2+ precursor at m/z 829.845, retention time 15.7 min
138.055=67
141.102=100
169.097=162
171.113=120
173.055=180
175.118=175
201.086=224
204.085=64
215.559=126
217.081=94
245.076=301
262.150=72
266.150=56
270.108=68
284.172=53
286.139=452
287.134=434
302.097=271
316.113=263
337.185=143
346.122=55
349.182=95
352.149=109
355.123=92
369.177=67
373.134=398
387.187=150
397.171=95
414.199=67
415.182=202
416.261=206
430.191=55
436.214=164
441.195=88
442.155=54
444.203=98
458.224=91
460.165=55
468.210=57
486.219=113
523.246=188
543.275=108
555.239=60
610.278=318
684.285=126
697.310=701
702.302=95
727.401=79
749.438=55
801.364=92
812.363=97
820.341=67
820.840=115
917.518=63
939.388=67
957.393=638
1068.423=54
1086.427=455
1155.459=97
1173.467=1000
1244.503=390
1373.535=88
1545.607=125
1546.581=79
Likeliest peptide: IGDEASEEMSSSSSSR
Est. probability: 99%
Modifications: none; Calculated monoisotopic mass: 1657.6737 Da; Explained intensity: 73%; Bonds covered: 14 of 15; From protein: Seminal vesicle secretory protein 4 (Svs4, P18419); Location: 63-78; Taxon: Mus musculus; Precursor neutral mass: 1657.675 Da; Peptide ends: one end was not made by the enzyme; Order not shown by the fragments: E8-M9
Annotation: 171.113 -> b2, 173.055 -> int(GD), 175.118 -> y1, 201.086 -> int(EA), 217.081 -> int(SE), 245.076 -> int(DE), 262.150 -> y2, 286.139 -> b3, 302.097 -> int(GDE), 316.113 -> int(DEA), 346.122 -> int(SEE), 349.182 -> y3, 373.134 -> int(GDEA), 387.187 -> a4, 397.171 -> b4-H2O, 415.182 -> b4, 436.214 -> y4, 458.224 -> a5, 468.210 -> b5-H2O, 486.219 -> b5, 523.246 -> y5, 555.239 -> b6-H2O, 610.278 -> y6, 684.285 -> b7-H2O, 697.310 -> y7, 820.840 -> precursor-H2O++, 939.388 -> y9-H2O, 957.393 -> y9, 1068.423 -> y10-H2O, 1086.427 -> y10, 1155.459 -> y11-H2O, 1173.467 -> y11, 1244.503 -> y12, 1373.535 -> y13, 1545.607 -> y15

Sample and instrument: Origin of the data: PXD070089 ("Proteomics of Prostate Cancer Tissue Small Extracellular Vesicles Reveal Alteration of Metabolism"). Source organism: Mus musculus. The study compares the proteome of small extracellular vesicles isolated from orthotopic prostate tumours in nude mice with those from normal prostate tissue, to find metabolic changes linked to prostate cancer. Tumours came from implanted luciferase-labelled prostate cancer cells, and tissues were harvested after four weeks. Sample conditions: material: prostate tissue small extracellular vesicles; extract: ultracentrifugation with iodixanol density cushion. Proteins were digested with trypsin. The peptide ions were fragmented by HCD; the mass spectrometer was Q Exactive HF.